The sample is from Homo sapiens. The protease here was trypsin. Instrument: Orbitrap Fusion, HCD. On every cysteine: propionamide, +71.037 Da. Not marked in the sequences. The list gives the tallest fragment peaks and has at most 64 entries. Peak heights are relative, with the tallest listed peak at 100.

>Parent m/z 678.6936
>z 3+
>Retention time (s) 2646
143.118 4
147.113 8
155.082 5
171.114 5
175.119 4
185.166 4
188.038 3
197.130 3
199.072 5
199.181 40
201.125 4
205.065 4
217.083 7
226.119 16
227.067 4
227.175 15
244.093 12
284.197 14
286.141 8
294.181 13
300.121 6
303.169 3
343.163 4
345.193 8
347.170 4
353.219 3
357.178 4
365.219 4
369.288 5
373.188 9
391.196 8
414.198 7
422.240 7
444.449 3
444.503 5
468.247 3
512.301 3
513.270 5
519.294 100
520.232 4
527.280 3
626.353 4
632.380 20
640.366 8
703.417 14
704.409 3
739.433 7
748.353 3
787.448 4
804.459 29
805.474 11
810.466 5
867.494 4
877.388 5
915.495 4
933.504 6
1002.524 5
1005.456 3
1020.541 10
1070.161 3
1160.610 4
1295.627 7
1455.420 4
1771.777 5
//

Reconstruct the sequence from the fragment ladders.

The precursor m/z of 678.6936 at charge 3+ translates to a neutral mass of 2033.059 Da.

Series: y; read from: C-terminus; start: water plus a proton (19.018):
y1 147.113: +128.095 = K
y2 294.181: +147.068 = F
y3 365.219: +71.038 = A
y4 422.240: +57.021 = G
y5 519.294: +97.054 = P
y6 632.380: +113.086 = L/I
y7 703.417: +71.037 = A
y8 804.459: +101.042 = T
y9 933.504: +129.045 = E
y10 1020.541: +87.037 = S
y? 1295.627: +275.086 = possibly C(+71.04) + T, or M(+15.99) + Q
MH+ - last y ion: 738.44 = a gap that this step does not resolve

Reading the b ions from the N-terminus, with a proton (1.007) as the start:
b2 227.175: +226.168 = a mass that would fit L/I + L/I
b3 284.197: +57.022 = G
b5 512.301: +228.104 = possibly D + L/I, or E + V, or M + P, or N + N
b6 640.366: +128.065 = Q
b7 739.433: +99.067 = V
b8 810.466: +71.033 = A
b9 867.494: +57.028 = G

From b 867.494, y 1020.541 and the neutral mass: 147.04 = M(+15.99)

These singly charged ions give only part of the sequence: {226.168}G{228.104}QVAGM[Oxidation]SETALPGAFK. Any L could be I.

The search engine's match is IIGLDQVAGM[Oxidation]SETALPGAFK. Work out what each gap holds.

226.168: II, 226.168 by calculation
228.104: LD, 228.111 by calculation
Calculated mass 2033.050 Da; observed 2033.059 Da.

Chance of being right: 0.99
Peak identities:
143.118 internal IG-CO
147.113 y1+
155.082 internal PG
171.114 internal IG
199.072 internal SE-H2O
199.181 a2+
205.065 internal GM[Oxidation]
217.083 internal SE
226.119 internal PGA
227.175 b2+
244.093 internal DQ
284.197 b3+
286.141 internal GLD
294.181 y2+
343.163 internal DQV
357.178 internal LDQ
365.219 y3+
373.188 internal PGAF
414.198 internal GLDQ
422.240 y4+
512.301 b5+
519.294 y5+
632.380 y6+
640.366 b6+
703.417 y7+
739.433 b7+
804.459 y8+
810.466 b8+
867.494 b9+
915.495 y9-H2O+
933.504 y9+
1002.524 y10-H2O+
1020.541 y10+
1295.627 y13+